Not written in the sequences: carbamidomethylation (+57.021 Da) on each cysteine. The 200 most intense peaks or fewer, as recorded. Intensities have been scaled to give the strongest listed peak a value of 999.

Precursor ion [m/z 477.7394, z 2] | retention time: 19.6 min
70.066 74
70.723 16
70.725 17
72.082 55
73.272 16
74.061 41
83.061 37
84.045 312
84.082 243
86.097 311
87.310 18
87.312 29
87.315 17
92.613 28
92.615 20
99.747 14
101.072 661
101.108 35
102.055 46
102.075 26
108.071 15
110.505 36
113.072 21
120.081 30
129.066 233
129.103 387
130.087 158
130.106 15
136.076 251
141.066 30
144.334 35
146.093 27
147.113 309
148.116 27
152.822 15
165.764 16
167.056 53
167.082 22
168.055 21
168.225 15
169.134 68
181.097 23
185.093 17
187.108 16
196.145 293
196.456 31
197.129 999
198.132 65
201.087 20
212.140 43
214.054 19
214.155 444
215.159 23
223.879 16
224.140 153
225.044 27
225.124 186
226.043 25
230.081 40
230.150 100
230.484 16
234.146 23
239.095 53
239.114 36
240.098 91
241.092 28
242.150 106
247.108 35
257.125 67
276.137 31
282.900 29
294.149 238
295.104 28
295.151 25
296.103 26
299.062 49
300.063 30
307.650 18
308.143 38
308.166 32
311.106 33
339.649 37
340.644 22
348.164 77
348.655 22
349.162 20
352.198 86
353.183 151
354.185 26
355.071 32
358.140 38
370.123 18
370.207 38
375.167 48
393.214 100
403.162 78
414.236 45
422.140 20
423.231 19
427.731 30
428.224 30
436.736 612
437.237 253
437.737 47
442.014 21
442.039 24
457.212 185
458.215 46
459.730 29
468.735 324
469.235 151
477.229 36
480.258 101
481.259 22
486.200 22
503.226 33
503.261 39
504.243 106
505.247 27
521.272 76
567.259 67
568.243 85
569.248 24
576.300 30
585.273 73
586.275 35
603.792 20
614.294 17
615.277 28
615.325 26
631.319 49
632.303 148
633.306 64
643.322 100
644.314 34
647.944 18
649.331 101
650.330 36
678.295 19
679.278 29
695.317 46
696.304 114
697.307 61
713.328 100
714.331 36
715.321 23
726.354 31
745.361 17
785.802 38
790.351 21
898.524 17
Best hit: QIQQYM[+15.9949]K, probability 99%
PTMs: oxidation on M6
Formula: C41H67N11O13S
Monoisotopic mass: 953.4641 Da
Precursor error: +0.2 ppm
Intensity explained: 53%
Backbone bonds with an ion: 5 of 6
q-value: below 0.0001
Order not fixed by the main ion series: Q1-I2
Matched peaks:
- 84.045: immonium Q-NH3
- 84.082: immonium K-NH3
- 86.097: immonium L/I
- 101.072: a1
- 101.108: immonium K
- 102.075: a1 isotope
- 129.103: y1-H2O
- 130.087: y1-NH3
- 130.106: y1-H2O isotope
- 136.076: immonium Y
- 147.113: y1
- 148.116: y1 isotope
- 214.155: a2
- 215.159: a2 isotope
- 224.140: b2-H2O
- 225.124: b2-NH3
- 230.150: y2-CH4SO
- 242.150: b2
- 257.125: int(QQ)
- 276.137: y2-H2O
- 294.149: y2
- 295.151: y2 isotope
- 311.106: int(YM[+15.9949])
- 348.655: y5-NH3^2
- 352.198: b3-H2O
- 353.183: b3-NH3
- 354.185: b3-NH3 isotope
- 370.207: b3
- 393.214: y3-CH4SO
- 457.212: y3
- 458.215: y3 isotope
- 468.735: precursor-H2O^2
- 469.235: precursor-H2O^2 isotope
- 480.258: b4-H2O
- 481.259: b4-H2O isotope
- 521.272: y4-CH4SO
- 567.259: y4-H2O
- 568.243: y4-NH3
- 569.248: y4-NH3 isotope
- 585.273: y4
- 586.275: y4 isotope
- 643.322: b5-H2O
- 649.331: y5-CH4SO
- 650.330: y5-CH4SO isotope
- 696.304: y5-NH3
- 697.307: y5-NH3 isotope
- 713.328: y5
- 714.331: y5 isotope
- 790.351: b6-H2O

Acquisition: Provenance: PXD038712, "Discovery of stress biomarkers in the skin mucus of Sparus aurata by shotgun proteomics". Biological source: Sparus aurata. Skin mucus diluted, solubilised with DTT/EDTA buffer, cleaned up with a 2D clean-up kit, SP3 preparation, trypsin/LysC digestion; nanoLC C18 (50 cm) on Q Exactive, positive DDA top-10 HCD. Digested with trypsin. Measured on Q Exactive.